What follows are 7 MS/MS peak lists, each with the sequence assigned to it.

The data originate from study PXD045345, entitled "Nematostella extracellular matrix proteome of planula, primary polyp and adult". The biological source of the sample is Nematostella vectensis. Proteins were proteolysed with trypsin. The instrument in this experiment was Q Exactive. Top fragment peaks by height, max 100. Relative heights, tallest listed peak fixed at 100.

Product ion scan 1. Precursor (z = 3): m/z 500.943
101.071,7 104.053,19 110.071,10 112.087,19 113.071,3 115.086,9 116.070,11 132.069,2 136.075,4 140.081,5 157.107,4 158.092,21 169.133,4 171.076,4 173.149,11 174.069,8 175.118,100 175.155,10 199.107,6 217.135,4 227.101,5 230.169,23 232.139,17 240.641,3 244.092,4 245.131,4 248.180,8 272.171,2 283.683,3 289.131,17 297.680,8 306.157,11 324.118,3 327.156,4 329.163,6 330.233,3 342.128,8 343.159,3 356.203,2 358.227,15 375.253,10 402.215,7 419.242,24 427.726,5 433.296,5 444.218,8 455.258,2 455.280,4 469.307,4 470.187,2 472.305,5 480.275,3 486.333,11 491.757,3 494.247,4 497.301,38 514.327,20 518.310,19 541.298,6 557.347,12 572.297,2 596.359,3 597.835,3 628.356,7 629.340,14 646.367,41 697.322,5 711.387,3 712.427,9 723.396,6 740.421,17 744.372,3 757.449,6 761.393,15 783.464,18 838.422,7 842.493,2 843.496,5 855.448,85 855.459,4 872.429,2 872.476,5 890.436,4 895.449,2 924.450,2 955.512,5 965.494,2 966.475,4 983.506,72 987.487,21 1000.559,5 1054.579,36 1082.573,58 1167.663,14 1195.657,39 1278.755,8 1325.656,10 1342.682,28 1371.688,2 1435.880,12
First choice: (tmt)-QRPEDQVLMR
Est. probability: 99%
Assignments: 101.071 (Imm-Q), 104.053 (Imm-M), 112.087 (Imm-R-NH3), 157.107 (y1-H2O), 158.092 (y1-NH3), 175.118 (y1), 199.107 (int(PE-CO)), 217.135 (int(LM-CO)), 227.101 (int(PE)), 230.169 (intact tag), 244.092 (int(DQ)), 245.131 (int(LM)), 289.131 (y2-NH3), 297.680 (b3-NH3 2+), 306.157 (y2), 324.118 (int(PED-H2O)), 330.233 (a1), 342.128 (int(PED)), 343.159 (int(DQV)), 358.227 (b1), 402.215 (y3-NH3), 419.242 (y3), 470.187 (int(PEDQ)), 486.333 (a2), 494.247 (y8 2+), 497.301 (b2-NH3), 514.327 (b2), 518.310 (y4), 572.297 (y9 2+), 629.340 (y5-NH3), 646.367 (y5), 712.427 (a4), 723.396 (b4-NH3), 740.421 (b4), 744.372 (y6-NH3), 761.393 (y6), 838.422 (b5-NH3), 855.448 (b5), 872.429 (y7-H2O), 890.436 (y7), 955.512 (a6), 965.494 (b6-H2O), 966.475 (b6-NH3), 983.506 (b6), 987.487 (y8), 1054.579 (a7), 1082.573 (b7), 1167.663 (a8), 1195.657 (b8)

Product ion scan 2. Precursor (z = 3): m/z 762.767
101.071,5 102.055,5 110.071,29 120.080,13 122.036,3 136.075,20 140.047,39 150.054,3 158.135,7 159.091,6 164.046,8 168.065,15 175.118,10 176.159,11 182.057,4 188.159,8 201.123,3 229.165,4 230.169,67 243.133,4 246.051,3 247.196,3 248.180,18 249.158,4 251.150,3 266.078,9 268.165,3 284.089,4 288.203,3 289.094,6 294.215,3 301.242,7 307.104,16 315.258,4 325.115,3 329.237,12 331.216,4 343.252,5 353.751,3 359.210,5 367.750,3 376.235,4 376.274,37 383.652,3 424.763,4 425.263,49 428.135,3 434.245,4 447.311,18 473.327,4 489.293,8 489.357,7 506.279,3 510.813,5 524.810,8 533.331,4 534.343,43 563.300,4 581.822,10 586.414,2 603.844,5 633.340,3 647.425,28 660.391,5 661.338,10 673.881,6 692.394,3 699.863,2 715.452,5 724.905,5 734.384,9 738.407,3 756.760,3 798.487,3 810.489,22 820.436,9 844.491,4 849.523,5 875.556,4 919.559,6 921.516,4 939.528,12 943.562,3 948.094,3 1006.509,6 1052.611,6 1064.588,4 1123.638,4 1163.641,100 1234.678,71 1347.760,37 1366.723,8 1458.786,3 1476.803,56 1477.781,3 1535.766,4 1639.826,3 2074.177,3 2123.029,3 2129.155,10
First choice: (tmt)-K(tmt)FDQADALEYLSAK(tmt)
Est. probability: 99%
Assignments: 101.071 (Imm-Q), 102.055 (Imm-E), 120.080 (Imm-F), 136.075 (Imm-Y), 201.123 (int(LS)), 230.169 (intact tag), 243.133 (int(LE)), 294.215 (b1 2+), 367.750 (b2 2+), 376.274 (y1), 425.263 (b3 2+), 447.311 (y2), 489.293 (b4 2+), 524.810 (b5 2+), 534.343 (y3), 647.425 (y4), 756.760 (prec-H2O 3+), 810.489 (y5), 820.436 (b10 2+), 849.523 (b3), 921.516 (y6-H2O), 939.528 (y6), 1052.611 (y7), 1163.641 (b6), 1234.678 (b7), 1347.760 (b8), 1458.786 (b9-H2O), 1476.803 (b9), 1535.766 (y12-NH3)

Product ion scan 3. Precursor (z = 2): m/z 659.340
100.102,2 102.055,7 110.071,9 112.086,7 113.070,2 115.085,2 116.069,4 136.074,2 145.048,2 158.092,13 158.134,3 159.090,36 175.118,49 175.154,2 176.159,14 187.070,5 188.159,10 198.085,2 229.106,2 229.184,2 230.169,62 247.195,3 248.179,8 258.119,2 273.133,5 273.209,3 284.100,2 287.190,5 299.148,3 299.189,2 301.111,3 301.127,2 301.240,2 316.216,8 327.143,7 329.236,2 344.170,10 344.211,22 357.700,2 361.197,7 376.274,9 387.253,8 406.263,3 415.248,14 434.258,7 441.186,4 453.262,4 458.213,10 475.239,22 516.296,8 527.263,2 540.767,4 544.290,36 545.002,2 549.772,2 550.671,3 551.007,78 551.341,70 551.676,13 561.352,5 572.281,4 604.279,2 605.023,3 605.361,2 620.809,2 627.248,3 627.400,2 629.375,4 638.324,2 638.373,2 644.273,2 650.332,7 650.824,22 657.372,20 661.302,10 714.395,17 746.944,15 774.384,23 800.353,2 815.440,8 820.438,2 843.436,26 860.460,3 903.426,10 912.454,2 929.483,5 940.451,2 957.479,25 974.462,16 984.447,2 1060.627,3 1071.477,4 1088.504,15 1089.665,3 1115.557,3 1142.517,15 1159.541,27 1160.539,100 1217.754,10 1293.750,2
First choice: (tmt)-NAELGENWR
Est. probability: 99%
Assignments: 102.055 (Imm-E), 112.086 (Imm-R-NH3), 158.092 (y1-NH3), 159.090 (Imm-W), 175.118 (y1), 187.070 (int(GE)), 230.169 (intact tag), 273.133 (int(NW-CO)), 301.111 (int(GEN)), 301.127 (int(NW)), 316.216 (a1), 344.170 (y2-NH3), 344.211 (b1), 361.197 (y2), 387.253 (a2), 415.248 (b2), 458.213 (y3-NH3), 475.239 (y3), 516.296 (a3), 527.263 (b3-NH3), 544.290 (b3), 604.279 (y4), 629.375 (a4), 644.273 (y5-NH3), 650.332 (prec-H2O 2+), 650.824 (prec-NH3 2+), 657.372 (b4), 661.302 (y5), 714.395 (b5), 774.384 (y6), 815.440 (a6), 843.436 (b6), 903.426 (y7), 929.483 (a7), 940.451 (b7-NH3), 957.479 (b7), 974.462 (y8)

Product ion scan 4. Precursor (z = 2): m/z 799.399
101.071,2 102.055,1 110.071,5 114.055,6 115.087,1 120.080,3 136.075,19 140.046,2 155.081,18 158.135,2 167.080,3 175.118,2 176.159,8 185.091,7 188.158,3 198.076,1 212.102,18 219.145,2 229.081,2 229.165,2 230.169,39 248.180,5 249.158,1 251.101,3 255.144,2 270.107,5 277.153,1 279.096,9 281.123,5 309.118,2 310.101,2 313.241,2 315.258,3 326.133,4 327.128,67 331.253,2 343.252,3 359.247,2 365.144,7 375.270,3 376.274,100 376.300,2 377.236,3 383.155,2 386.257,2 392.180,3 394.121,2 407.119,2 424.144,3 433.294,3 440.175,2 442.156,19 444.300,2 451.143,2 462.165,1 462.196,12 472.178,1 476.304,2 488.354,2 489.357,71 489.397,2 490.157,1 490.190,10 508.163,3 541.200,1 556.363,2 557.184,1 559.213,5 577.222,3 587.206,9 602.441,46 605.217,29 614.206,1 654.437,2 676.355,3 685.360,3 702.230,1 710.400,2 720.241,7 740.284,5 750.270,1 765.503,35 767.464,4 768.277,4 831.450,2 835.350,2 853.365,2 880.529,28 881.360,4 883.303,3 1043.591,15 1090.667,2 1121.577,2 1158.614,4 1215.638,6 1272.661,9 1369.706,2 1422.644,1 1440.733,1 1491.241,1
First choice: (ac)-ADPGGDYDYLIK(tmt)
Est. probability: 99%
Assignments: 114.055 (b1), 136.075 (Imm-Y), 155.081 (int(PG)), 212.102 (int(PGG)), 229.081 (b2), 230.169 (intact tag), 249.158 (int(YL-CO)), 251.101 (int(DY-CO)), 270.107 (int(DPG)), 277.153 (int(YL)), 279.096 (int(DY)), 326.133 (b3), 327.128 (int(DPGG)), 359.247 (y1-NH3), 365.144 (b4-H2O), 376.274 (y1), 383.155 (b4), 392.180 (int(DYL)), 394.121 (int(DYD)), 440.175 (b5), 442.156 (int(YDY)), 451.143 (int(GDYD)), 489.357 (y2), 490.190 (int(PGGDY)), 557.184 (int(DYDY)), 602.441 (y3), 605.217 (int(PGGDYD)), 676.355 (y10-H2O 2+), 685.360 (y10 2+), 765.503 (y4), 880.529 (y5), 1043.591 (y6), 1158.614 (y7), 1215.638 (y8), 1272.661 (y9), 1369.706 (y10)

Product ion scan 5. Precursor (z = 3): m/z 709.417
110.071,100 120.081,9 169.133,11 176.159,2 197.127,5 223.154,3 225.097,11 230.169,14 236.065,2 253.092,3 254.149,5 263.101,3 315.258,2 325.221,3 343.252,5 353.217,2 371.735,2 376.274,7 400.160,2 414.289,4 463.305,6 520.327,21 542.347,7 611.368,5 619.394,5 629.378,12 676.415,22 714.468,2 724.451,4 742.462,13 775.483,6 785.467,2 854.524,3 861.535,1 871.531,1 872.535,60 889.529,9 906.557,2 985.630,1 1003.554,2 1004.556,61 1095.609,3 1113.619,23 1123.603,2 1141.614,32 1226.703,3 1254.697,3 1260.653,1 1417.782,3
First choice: (tmt)-LAQSLFDHIPVGVGSK(tmt)
Est. probability: 99%
Assignments: 110.071 (Imm-H), 120.081 (Imm-F), 169.133 (int(PV-CO)), 197.127 (int(PV)), 223.154 (y2-H2O 2+), 225.097 (int(DH-CO)), 230.169 (intact tag), 253.092 (int(DH)), 254.149 (int(PVG)), 263.101 (int(FD)), 315.258 (a1), 343.252 (b1), 353.217 (int(PVGV)), 376.274 (y1), 400.160 (int(FDH)), 414.289 (b2), 463.305 (y2), 520.327 (y3), 542.347 (b3), 611.368 (b4-H2O), 619.394 (y4), 629.378 (b4), 676.415 (y5), 714.468 (a5), 724.451 (b5-H2O), 742.462 (b5), 775.483 (y6), 854.524 (y7-H2O), 861.535 (a6), 872.535 (y7), 889.529 (b6), 1004.556 (b7), 1113.619 (a8), 1123.603 (b8-H2O), 1141.614 (b8), 1226.703 (a9), 1254.697 (b9)

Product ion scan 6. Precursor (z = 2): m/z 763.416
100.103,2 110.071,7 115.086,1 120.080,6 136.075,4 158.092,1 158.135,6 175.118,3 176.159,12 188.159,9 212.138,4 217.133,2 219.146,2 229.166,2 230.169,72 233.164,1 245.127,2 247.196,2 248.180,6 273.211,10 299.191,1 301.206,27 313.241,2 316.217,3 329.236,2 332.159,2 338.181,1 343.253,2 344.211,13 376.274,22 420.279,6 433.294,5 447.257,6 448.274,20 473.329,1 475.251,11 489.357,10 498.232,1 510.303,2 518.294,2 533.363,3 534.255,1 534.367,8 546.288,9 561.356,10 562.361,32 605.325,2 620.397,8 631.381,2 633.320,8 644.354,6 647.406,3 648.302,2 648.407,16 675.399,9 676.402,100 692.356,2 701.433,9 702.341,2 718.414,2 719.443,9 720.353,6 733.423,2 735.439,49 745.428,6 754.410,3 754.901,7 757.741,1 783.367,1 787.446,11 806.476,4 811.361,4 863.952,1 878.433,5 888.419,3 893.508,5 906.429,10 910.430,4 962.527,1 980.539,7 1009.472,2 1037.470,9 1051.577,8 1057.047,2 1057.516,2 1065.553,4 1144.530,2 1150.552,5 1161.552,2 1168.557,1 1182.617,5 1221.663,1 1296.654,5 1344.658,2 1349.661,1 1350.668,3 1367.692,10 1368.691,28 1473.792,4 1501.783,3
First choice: (tmt)-NMASSWMLK(tmt)
Est. probability: 99%
Assignments: 230.169 (intact tag), 316.217 (a1), 344.211 (b1), 376.274 (y1), 447.257 (y5 2+), 475.251 (b2), 489.357 (y2), 518.294 (a3), 546.288 (b3), 605.325 (a4), 620.397 (y3), 633.320 (b4), 692.356 (a5), 702.341 (b5-H2O), 720.353 (b5), 754.410 (prec-H2O 2+), 754.901 (prec-NH3 2+), 806.476 (y4), 878.433 (a6), 888.419 (b6-H2O), 893.508 (y5), 906.429 (b6), 962.527 (y6-H2O), 980.539 (y6), 1009.472 (a7), 1037.470 (b7), 1051.577 (y7), 1150.552 (b8), 1182.617 (y8)

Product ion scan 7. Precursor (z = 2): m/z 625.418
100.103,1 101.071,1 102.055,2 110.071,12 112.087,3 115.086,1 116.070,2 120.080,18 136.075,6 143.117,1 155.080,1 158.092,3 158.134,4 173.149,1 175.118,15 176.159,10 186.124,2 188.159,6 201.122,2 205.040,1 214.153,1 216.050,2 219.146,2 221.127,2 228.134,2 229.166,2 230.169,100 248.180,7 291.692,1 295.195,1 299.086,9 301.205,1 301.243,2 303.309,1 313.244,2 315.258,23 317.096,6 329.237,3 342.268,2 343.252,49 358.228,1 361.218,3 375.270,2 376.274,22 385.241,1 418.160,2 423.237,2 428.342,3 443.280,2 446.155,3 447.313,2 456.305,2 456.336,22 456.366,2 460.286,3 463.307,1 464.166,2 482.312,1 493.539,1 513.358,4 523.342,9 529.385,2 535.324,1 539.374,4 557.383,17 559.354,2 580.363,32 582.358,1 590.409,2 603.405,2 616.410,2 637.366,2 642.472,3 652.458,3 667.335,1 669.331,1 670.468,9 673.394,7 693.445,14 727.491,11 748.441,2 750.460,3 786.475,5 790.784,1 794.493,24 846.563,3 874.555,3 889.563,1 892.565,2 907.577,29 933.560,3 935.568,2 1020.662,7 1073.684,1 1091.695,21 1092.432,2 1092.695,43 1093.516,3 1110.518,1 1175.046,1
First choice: (tmt)-IITLGFK(tmt)
Est. probability: 99%
Assignments: 120.080 (Imm-F), 230.169 (intact tag), 315.258 (a1), 343.252 (b1), 376.274 (y1), 385.241 (int(ITLG)), 428.342 (a2), 456.336 (b2), 523.342 (y2), 529.385 (a3), 539.374 (b3-H2O), 557.383 (b3), 580.363 (y3), 616.410 (prec-H2O 2+), 642.472 (a4), 652.458 (b4-H2O), 670.468 (b4), 693.445 (y4), 727.491 (b5), 794.493 (y5), 846.563 (a6), 874.555 (b6), 889.563 (y6-H2O), 907.577 (y6)